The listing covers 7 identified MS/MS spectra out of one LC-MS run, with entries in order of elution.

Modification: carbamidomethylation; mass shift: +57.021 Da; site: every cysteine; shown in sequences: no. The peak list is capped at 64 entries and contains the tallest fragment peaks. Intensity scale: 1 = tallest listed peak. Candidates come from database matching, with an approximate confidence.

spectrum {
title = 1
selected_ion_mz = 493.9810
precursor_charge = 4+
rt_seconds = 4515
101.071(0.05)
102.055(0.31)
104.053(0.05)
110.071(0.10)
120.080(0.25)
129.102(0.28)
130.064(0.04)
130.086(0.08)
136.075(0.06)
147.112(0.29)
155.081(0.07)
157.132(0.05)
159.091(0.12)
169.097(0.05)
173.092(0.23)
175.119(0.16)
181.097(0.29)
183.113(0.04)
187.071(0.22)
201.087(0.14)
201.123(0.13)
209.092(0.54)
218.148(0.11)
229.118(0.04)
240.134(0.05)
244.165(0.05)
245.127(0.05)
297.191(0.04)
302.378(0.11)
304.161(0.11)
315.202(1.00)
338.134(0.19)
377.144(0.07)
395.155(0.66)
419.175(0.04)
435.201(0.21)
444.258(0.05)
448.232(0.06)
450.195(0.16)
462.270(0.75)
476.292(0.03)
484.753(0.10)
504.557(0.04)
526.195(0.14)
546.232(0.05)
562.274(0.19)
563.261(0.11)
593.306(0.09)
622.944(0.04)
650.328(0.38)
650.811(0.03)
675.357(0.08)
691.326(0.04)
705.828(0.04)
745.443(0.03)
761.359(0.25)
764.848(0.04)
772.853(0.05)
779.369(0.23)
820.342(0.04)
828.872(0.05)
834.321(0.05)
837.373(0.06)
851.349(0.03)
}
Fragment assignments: 175.119 is y1 +R, 304.161 is y2 +E, 435.201 is y3 +M, 563.261 is y4 +Q, 851.349 is y6 +CQ, 772.853 is y11^2, 837.373 is y12^2 +E, 201.087 is b2 +AE, 705.828 is b11^2, 546.232 is y4-17, 834.321 is y6-17, 828.872 is y12-17^2, 173.092 is a2, 101.071 is immonium Q, 102.055 is immonium E, 104.053 is immonium M, 110.071 is immonium H, 159.091 is immonium W
Peptide matches:
  AEVEKLEHWCQQMER - 99%
Matched intensity: 20%
Order not shown by the fragments: A1-E2, K5-W9, C10-Q11

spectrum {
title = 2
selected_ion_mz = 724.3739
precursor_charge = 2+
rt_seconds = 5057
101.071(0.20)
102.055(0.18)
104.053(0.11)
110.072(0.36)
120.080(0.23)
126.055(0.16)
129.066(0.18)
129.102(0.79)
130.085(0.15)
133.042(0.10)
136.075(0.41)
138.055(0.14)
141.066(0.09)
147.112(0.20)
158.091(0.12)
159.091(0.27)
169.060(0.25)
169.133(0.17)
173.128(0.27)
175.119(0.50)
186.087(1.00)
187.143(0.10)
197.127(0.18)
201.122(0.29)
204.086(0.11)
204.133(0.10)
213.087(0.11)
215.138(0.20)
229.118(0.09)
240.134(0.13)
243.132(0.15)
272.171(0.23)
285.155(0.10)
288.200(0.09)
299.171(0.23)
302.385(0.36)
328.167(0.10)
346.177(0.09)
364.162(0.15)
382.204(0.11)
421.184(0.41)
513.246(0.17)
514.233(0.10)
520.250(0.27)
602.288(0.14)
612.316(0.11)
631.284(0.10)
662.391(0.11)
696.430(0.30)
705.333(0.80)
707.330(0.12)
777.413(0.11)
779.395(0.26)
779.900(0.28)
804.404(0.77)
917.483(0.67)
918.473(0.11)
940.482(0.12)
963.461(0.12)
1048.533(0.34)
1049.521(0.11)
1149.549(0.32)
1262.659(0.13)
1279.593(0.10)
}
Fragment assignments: 147.112 is y1 +K, 204.133 is y2 +G, 364.162 is y3 +C, 421.184 is y4 +G, 520.250 is y5 +V, 705.333 is y7 +GQ, 804.404 is y8 +V, 917.483 is y9 +I, 1048.533 is y10 +M, 1149.549 is y11 +T, 1262.659 is y12 +L, 186.087 is b2 +GQ, 299.171 is b3 +L, 129.102 is y1-18, 130.085 is y1-17, 631.284 is y6-17, 169.060 is b2-17, 382.204 is b4-18, 513.246 is b5-18, 514.233 is b5-17, 158.091 is a2, 187.143 is internal LT-28, 197.127 is internal LT-18, 215.138 is internal LT, 285.155 is internal VGQ, 328.167 is internal LTM-18, 346.177 is internal LTM, 101.071 is immonium Q, 104.053 is immonium M, 133.042 is immonium C(cam), 918.473 is y9 13C, 1049.521 is y10 13C
Peptide matches:
  GQLTMIVGQVGCGK - 99%
Matched intensity: 58%
Order not shown by the fragments: G1-Q2, G8-Q9

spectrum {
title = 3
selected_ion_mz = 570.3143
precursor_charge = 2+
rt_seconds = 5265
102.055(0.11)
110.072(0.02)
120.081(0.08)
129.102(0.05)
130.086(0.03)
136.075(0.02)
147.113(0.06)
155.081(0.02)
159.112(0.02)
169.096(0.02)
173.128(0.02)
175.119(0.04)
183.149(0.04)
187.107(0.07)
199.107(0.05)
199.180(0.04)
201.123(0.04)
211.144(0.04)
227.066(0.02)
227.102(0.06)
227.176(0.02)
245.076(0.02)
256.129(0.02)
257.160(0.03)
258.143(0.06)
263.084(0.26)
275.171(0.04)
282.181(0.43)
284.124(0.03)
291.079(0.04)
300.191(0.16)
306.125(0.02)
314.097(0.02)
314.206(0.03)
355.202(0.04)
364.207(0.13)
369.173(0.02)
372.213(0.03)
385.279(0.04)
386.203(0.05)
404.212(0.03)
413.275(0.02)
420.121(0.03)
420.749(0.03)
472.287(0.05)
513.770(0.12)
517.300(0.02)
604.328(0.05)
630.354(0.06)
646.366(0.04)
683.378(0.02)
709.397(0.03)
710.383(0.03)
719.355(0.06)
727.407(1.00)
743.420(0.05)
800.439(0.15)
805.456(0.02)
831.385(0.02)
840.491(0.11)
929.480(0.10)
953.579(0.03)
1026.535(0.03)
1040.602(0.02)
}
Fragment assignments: 175.119 is y1 +R, 646.366 is y5, 743.420 is y6 +P, 372.213 is y6^2, 800.439 is y7 +G, 929.480 is y8 +E, 1026.535 is y9 +P, 513.770 is y9^2, 211.144 is b2 +LP, 183.149 is a2, 102.055 is immonium E, 120.081 is immonium F
Peptide matches:
  LPEGPPNFLR - 90%
Matched intensity: 19%
Order not shown by the fragments: P6-L9

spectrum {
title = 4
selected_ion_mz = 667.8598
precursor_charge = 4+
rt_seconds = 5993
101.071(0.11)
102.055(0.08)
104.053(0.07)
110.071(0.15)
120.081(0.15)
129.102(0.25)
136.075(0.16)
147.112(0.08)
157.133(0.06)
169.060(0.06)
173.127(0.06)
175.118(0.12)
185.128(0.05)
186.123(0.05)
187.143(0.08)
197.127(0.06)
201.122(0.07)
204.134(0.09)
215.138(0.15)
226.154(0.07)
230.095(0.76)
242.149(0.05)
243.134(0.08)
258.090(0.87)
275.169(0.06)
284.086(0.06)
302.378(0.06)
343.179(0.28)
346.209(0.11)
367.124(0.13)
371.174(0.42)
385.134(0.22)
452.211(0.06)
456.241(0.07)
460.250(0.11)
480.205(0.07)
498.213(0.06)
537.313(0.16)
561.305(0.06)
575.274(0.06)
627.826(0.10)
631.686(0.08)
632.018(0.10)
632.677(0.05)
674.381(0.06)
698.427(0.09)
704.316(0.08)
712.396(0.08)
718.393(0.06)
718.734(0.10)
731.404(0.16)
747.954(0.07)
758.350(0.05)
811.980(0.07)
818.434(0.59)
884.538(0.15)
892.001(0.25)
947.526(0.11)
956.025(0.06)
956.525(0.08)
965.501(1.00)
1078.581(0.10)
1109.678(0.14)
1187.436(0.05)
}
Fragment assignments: 175.118 is y1 +R, 561.305 is y4 +LWS, 674.381 is y5 +I, 884.538 is y7 +PI, 1109.678 is y9 +PK, 698.427 is y12^2 +TGK, 747.954 is y13^2 +V, 811.980 is y14^2 +Q, 892.001 is y15^2 +C, 956.025 is y16^2 +Q, 718.393 is y18^3 +EL, 758.350 is b7, 947.526 is y16-17^2, 169.060 is b2-18, 284.086 is b3-18, 385.134 is b4-18, 498.213 is b5-18, 102.055 is a1, 101.071 is immonium Q, 718.734 is y18^3 13C, 956.525 is y16^2 13C
Peptide matches:
  EGDTIELQCQVTGKPKPIILWSR - 99%
Matched intensity: 22%
Order not shown by the fragments: E1-I5, E6-L7, T12-K14, P15-K16, P17-I18, L20-S22

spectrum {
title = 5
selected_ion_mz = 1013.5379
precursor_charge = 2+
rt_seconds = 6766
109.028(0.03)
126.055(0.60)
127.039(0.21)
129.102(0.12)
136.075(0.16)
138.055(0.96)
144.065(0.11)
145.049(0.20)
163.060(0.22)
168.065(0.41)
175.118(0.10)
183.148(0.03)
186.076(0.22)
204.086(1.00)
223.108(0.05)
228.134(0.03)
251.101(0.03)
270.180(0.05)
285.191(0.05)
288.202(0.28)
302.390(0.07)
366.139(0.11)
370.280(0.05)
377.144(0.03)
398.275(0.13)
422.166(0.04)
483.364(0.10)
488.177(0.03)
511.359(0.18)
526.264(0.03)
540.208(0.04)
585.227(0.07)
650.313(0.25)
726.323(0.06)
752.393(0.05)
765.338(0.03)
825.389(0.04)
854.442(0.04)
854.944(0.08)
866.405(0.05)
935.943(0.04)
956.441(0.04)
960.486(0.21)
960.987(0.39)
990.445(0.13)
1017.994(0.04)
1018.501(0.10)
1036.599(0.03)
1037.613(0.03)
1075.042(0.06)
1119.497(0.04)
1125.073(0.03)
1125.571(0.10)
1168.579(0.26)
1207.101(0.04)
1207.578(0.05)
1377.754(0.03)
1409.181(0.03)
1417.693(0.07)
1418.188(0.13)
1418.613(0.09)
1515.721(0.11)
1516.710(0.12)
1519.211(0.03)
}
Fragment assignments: 650.313 is y6, 765.338 is y7 +D, 990.445 is y9 +PQ, 1119.497 is y10 +E, 1515.721 is y13 +PIW, 285.191 is b3 +KGV, 398.275 is b4 +I, 511.359 is b5 +L, 1036.599 is b9, 854.442 is b15^2, 129.102 is y1-18, 370.280 is a4, 483.364 is a5, 1037.613 is b9 13C, 1516.710 is y13 13C
Peptide matches:
  KGVILPIWEPQDPSFGDK - 90%
Matched intensity: 17%
Order not shown by the fragments: K1-V3, P6-W8, P10-Q11, P13-F15, G16-K18

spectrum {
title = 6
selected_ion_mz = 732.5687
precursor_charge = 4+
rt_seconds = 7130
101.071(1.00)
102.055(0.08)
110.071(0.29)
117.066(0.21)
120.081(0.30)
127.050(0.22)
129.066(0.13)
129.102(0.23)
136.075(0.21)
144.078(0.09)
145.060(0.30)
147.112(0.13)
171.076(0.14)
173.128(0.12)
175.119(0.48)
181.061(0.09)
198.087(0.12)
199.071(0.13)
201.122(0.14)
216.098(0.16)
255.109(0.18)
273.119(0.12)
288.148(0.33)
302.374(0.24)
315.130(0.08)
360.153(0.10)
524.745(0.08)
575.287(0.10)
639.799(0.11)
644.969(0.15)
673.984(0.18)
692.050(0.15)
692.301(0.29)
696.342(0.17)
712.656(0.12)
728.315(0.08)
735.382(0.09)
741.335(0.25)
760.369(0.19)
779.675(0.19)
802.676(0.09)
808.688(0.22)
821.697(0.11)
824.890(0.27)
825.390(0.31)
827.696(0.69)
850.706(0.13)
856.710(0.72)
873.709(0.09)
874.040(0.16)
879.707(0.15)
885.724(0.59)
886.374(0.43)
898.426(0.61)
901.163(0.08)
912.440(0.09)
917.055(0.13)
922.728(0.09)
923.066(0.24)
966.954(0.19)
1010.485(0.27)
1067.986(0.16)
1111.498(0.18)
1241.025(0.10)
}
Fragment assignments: 175.119 is y1 +R, 575.287 is y4 +ERD, 288.148 is y4^2, 524.745 is y8^2, 639.799 is y10^2 +MV, 696.342 is y11^2 +L, 760.369 is y12^2 +Q, 824.890 is y13^2 +E, 898.426 is y14^2 +F, 966.954 is y15^2 +H, 644.969 is y15^3, 673.984 is y16^3 +S, 1067.986 is y17^2 +D, 1111.498 is y18^2 +S, 741.335 is y18^3, 779.675 is y19^3 +D, 808.688 is y20^3 +S, 827.696 is y21^3 +G, 856.710 is y22^3 +S, 885.724 is y23^3 +S, 145.060 is b2 +GS, 273.119 is b3 +Q, 360.153 is b4 +S, 127.050 is b2-18, 255.109 is b3-18, 117.066 is a2, 728.315 is p-17^4, 198.087 is internal SQ-18, 216.098 is internal SQ, 101.071 is immonium Q, 102.055 is immonium E, 110.071 is immonium H, 120.081 is immonium F, 825.390 is y13^2 13C
Peptide matches:
  GSQSSGSDSDSHFEQLMVNMLDERDR - 99%
Matched intensity: 68%
Order not shown by the fragments: G1-S2, M17-V18, N19-D22, E23-D25

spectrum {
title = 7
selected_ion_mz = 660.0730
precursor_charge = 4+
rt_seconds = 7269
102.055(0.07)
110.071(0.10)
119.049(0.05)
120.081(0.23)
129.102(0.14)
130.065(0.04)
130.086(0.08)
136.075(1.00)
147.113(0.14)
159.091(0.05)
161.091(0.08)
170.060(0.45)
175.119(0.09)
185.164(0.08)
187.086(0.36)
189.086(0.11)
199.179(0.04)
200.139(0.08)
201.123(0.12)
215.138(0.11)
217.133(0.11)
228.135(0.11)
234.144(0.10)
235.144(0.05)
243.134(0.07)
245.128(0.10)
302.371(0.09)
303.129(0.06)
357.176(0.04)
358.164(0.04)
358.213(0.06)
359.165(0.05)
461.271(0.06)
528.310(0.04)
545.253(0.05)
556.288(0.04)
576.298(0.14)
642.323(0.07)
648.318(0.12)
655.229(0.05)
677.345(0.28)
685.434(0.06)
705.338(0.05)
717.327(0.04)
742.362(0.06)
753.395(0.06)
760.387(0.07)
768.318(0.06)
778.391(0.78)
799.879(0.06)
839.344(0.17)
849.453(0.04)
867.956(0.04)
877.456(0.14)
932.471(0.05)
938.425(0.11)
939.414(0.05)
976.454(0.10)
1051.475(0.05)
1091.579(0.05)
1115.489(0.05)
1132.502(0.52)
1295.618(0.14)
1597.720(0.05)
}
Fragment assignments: 147.113 is y1 +K, 234.144 is y2 +S, 461.271 is y4 +NL, 576.298 is y5 +D, 677.345 is y6 +T, 778.391 is y7 +T, 877.456 is y8 +V, 189.086 is b2 +TS, 303.129 is b3 +N, 129.102 is y1-18, 130.086 is y1-17, 760.387 is y7-18, 642.323 is b6-18, 161.091 is a2, 200.139 is internal NL-28, 201.123 is internal VT, 217.133 is internal PF-28, 228.135 is internal NL, 245.128 is internal PF, 358.213 is internal PFL, 359.165 is internal NPF, 528.310 is internal PFLVA, 102.055 is immonium E, 110.071 is immonium H, 120.081 is immonium F, 136.075 is immonium Y
Peptide matches:
  TSNPFLVAIHDSEADYVTTDNLSK - 90%
Matched intensity: 54%
Order not shown by the fragments: T1-S2, P4-Y16, N21-L22

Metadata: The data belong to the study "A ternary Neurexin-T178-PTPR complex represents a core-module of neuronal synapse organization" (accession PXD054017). The study's record names Mus musculus and Rattus norvegicus. Sample details: material: brain membrane fraction; treatment: none (input membranes); method: Q Exactive HF-X, HCD top25. Peptides were generated by digestion with trypsin. Frag. method: HCD.